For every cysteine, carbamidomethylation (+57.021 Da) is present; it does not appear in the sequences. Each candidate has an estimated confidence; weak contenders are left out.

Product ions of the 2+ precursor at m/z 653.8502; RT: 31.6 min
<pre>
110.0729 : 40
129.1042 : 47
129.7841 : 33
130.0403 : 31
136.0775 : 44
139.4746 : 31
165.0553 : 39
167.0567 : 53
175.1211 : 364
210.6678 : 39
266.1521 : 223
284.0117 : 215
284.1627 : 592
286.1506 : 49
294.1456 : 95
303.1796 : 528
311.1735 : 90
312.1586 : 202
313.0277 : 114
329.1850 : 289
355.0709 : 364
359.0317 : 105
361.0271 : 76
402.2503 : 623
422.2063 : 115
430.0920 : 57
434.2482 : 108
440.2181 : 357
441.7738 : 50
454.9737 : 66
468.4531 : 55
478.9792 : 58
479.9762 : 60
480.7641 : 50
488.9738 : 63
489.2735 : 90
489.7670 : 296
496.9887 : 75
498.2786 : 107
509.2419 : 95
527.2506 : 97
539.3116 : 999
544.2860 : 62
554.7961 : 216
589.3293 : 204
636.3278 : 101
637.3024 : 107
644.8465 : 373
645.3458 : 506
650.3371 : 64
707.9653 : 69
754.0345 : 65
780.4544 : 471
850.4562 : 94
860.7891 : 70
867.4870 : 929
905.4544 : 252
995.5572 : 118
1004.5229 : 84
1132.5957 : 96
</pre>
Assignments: 175.1211 is y1 +R | 303.1796 is y2 +Q | 402.2503 is y3 +V | 539.3116 is y4 +H | 780.4544 is y6 +QI | 867.4870 is y7 +S | 434.2482 is y7^2+ | 995.5572 is y8 +Q | 498.2786 is y8^2+ | 312.1586 is b3 +(pyro)-QSL | 440.2181 is b4 +Q | 527.2506 is b5 +S | 905.4544 is b8 +QIH | 1004.5229 is b9 +V | 1132.5957 is b10 +Q | 286.1506 is y2-NH3 | 850.4562 is y7-NH3 | 489.2735 is y8-H2O^2+ | 489.7670 is y8-NH3^2+ | 589.3293 is y10-H2O^2+ | 294.1456 is b3-H2O | 422.2063 is b4-H2O | 509.2419 is b5-H2O | 637.3024 is b6-H2O | 284.1627 is a3 | 644.8465 is prec-H2O^2+ | 645.3458 is prec-NH3^2+ | 311.1735 is int SLQ-H2O | 329.1850 is int SLQ | 110.0729 is H immonium
Ranked matches:
- (pyro)-QSLQSQIHVQR - almost certain
Modifications: cyclisation to pyroglutamate on the N-terminus
Molecular formula: C55H91N19O18
Monoisotopic mass: 1305.6789 Da
Explained intensity: 76%
Residues whose order the peaks leave open: Q1-L3, Q6-I7

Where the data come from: Sampled organism(s): Homo sapiens. The enzyme used for digestion was trypsin. Ions fragmented via HCD.